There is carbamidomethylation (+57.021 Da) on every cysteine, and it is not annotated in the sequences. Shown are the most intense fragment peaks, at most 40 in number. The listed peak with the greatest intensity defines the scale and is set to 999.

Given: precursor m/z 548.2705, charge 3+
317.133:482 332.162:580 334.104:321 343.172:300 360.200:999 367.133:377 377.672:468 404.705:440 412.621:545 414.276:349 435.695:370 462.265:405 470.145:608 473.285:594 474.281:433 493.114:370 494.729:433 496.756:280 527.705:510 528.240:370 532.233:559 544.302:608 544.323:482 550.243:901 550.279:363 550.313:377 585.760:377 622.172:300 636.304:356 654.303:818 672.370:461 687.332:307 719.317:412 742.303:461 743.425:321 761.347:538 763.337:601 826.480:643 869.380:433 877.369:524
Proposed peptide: M[Oxidation]QHQIESTQAIGQR 90%
Precursor error: +0.2 ppm
Protein's organism: Caulobacter vibrioides
Measured neutral mass: 1641.790 Da
Marked peaks: 343.172 (y3-NH3); 360.200 (y3); 435.695 (b7++); 473.285 (y4); 544.323 (y5); 550.243 (b9++); 585.760 (b10++); 636.304 (b5-H2O); 654.303 (b5); 672.370 (y6)

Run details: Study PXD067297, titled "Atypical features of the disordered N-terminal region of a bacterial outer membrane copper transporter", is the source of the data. Species: Caulobacter vibrioides NA1000. Recorded for this sample: strain: NA1000; medium: PYE. Digestion enzyme: trypsin. Mass spectrometer: timsTOF Pro.